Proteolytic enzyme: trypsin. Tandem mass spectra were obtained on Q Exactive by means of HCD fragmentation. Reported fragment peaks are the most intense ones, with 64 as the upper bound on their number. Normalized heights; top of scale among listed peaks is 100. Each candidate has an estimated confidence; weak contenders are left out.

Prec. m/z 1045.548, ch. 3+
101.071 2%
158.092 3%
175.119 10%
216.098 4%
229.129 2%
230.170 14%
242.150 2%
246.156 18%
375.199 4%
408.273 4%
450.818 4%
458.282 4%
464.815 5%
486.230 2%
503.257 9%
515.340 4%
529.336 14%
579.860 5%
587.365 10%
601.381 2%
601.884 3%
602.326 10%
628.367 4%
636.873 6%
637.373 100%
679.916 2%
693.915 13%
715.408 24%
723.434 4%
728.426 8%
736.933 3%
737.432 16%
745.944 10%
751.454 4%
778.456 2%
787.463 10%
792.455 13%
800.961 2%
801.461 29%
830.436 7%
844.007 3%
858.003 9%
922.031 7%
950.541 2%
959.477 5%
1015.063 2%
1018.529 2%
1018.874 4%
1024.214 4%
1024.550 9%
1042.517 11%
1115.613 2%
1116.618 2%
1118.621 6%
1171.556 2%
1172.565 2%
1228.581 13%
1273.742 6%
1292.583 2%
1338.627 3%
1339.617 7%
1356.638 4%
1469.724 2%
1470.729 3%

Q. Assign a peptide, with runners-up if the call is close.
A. (tmt)-K(succ)K(tmt)LETDISQIQGEM(ox)EDIVQEAR
Assignment confidence: probable

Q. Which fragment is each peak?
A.
- 101.07: imm(Q)
- 158.09: y1-NH3
- 175.12: y1
- 216.10: int. SQ
- 229.13: y2-NH3
- 230.17: intact tag
- 242.15: int. QI
- 246.16: y2
- 375.20: y3
- 408.27: b2++
- 458.28: b1
- 464.82: b3++
- 486.23: y4-NH3
- 503.26: y4
- 529.34: b4++
- 579.86: b5++
- 602.33: y5
- 628.37: b6-H2O++
- 637.37: b6++
- 693.92: b7++
- 715.41: y6
- 728.43: b8-H2O++
- 737.43: b8++
- 792.46: b9-H2O++
- 801.46: b9++
- 830.44: y7
- 858.00: b10++
- 922.03: b11++
- 950.54: b12++
- 959.48: y8
- 1015.06: b13++
- 1024.21: parent-CH4SO+++
- 1024.55: parent-CH4SO+++ M+1
- 1042.52: y9-CH4SO
- 1171.56: y10-CH4SO
- 1172.57: y10-CH4SO M+1
- 1228.58: y11-CH4SO
- 1273.74: b6
- 1292.58: y11
- 1356.64: y12-CH4SO
- 1469.72: y13-CH4SO
- 1470.73: y13-CH4SO M+1

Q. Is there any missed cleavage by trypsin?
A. 1, C-terminal to K2.

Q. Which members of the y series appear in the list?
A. y1, y2, y3, y4, y5, y6, y7, y8 and y11.